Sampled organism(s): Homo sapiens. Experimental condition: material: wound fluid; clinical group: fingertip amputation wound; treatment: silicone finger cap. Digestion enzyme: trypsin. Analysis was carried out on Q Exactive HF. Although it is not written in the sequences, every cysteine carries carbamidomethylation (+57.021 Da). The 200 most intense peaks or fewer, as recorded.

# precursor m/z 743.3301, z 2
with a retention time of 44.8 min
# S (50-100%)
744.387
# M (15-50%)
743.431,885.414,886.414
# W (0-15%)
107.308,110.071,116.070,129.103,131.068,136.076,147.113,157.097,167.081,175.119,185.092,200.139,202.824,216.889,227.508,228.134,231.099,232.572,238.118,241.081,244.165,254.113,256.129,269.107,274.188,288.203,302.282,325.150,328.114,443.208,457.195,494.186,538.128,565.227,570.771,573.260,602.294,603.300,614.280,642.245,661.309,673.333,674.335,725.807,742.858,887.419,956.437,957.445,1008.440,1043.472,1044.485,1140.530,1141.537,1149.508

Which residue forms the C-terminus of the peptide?
That is lysine (K).

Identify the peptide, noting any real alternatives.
{"EESPSAPDAPTCPK": 0.99}

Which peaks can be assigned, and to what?
147.113 = y1, 244.165 = y2, 602.294 = y5, 673.333 = y6, 885.414 = y8, 443.208 = y8^2+, 956.437 = y9, 1043.472 = y10, 1140.530 = y11, 570.771 = y11^2+, 614.280 = y12^2+, 129.103 = y1-H2O, 241.081 = b2-H2O, 328.114 = b3-H2O, 231.099 = a2, 157.097 = internal SP-CO, 167.081 = internal SP-H2O, 185.092 = internal SP, 238.118 = internal PSA-H2O, 256.129 = internal PSA, 603.300 = y5 isotope, 674.335 = y6 isotope, 886.414 = y8 isotope, 887.419 = y8 2nd isotope, 957.445 = y9 isotope, 1044.485 = y10 isotope, 1141.537 = y11 isotope

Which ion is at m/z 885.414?
m/z 885.414 represents y8, namely the last 8 residues (PDAPTCPK), charge 1+.

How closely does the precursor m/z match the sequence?
By calculation the m/z is 743.3299, which means an error of +0.2 ppm.